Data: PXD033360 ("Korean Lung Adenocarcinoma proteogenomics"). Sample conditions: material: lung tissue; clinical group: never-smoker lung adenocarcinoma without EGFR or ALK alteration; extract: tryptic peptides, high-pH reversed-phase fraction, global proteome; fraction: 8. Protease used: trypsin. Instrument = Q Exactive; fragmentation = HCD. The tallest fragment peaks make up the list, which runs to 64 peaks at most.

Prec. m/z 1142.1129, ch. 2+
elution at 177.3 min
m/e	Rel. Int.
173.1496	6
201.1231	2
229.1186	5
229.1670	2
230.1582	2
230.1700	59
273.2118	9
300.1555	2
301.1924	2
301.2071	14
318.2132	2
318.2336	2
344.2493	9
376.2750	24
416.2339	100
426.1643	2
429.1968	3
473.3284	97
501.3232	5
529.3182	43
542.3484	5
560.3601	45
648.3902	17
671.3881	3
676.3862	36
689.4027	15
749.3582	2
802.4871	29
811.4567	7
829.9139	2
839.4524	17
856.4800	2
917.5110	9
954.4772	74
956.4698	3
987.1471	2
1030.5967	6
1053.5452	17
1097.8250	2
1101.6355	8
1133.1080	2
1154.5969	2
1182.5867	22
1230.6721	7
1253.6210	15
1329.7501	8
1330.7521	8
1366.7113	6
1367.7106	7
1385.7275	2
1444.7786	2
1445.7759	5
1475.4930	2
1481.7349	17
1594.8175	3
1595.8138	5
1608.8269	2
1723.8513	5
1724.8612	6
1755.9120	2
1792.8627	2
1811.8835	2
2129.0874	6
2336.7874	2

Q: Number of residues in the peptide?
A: Residues: 16.

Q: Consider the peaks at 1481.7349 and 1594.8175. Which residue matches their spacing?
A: Measured gap 113.0826 versus residue mass 113.0841: a match to leucine or isoleucine (L/I).

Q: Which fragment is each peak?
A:
201.1231 internal-DL-CO
229.1186 internal-DL
230.1700 whole tag
273.2118 a1
300.1555 internal-VEA
301.2071 b1
376.2750 y1
416.2339 b2
426.1643 internal-FYD
429.1968 internal-EALD
473.3284 y2
501.3232 a3
529.3182 b3
542.3484 y3-H2O
560.3601 y3
648.3902 a4
671.3881 y4-H2O
676.3862 b4
689.4027 y4
802.4871 y5
811.4567 a5
839.4524 b5
917.5110 y6
954.4772 b6
1030.5967 y7
1053.5452 b7
1101.6355 y8
1133.1080 prec-H2O(2+)
1154.5969 a8
1182.5867 b8
1230.6721 y9
1253.6210 b9
1329.7501 y10
1330.7521 y10 isotope
1366.7113 b10
1367.7106 b10 isotope
1444.7786 y11
1481.7349 b11
1594.8175 b12
1595.8138 b12 isotope
1723.8513 b13
1724.8612 b13 isotope

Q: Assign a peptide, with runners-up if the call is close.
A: {"(+229.16)-ADLFYDVEALDLESPK(+229.16)": "high, 99%"}